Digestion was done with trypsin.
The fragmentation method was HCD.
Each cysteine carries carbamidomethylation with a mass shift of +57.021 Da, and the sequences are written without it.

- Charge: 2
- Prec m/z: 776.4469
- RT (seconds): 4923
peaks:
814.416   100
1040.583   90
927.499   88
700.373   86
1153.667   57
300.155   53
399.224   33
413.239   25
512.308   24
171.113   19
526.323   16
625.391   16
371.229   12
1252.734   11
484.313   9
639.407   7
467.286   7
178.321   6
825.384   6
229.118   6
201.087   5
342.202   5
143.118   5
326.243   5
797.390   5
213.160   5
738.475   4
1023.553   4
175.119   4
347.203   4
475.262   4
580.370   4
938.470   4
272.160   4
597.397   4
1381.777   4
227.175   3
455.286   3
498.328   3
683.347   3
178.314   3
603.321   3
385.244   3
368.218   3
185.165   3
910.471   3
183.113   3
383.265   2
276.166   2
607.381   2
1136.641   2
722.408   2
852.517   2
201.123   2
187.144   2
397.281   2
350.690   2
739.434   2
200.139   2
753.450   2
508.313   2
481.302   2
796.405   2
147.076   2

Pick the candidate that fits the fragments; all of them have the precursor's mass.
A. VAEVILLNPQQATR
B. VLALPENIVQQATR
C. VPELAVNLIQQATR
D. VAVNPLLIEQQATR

A

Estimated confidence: 99%
Fragment annotation:
- 143.118: a2
- 171.113: b2
- 175.119: y1
- 185.165: internal VI-CO
- 201.087: internal AE
- 201.123: internal EV-CO
- 213.160: internal VI
- 227.175: internal IL
- 229.118: internal EV
- 272.160: a3
- 276.166: y2
- 300.155: b3
- 326.243: internal VIL
- 342.202: internal EVI
- 347.203: y3
- 371.229: a4
- 399.224: b4
- 413.239: internal AEVI
- 455.286: internal EVIL
- 475.262: y4
- 484.313: a5
- 512.308: b5
- 597.397: a6
- 603.321: y5
- 607.381: b6-H2O
- 625.391: b6
- 683.347: y6-NH3
- 700.373: y6
- 738.475: b7
- 796.405: y7-H2O
- 797.390: y7-NH3
- 814.416: y7
- 852.517: b8
- 910.471: y8-NH3
- 927.499: y8
- 1023.553: y9-NH3
- 1040.583: y9
- 1136.641: y10-NH3
- 1153.667: y10
- 1252.734: y11
- 1381.777: y12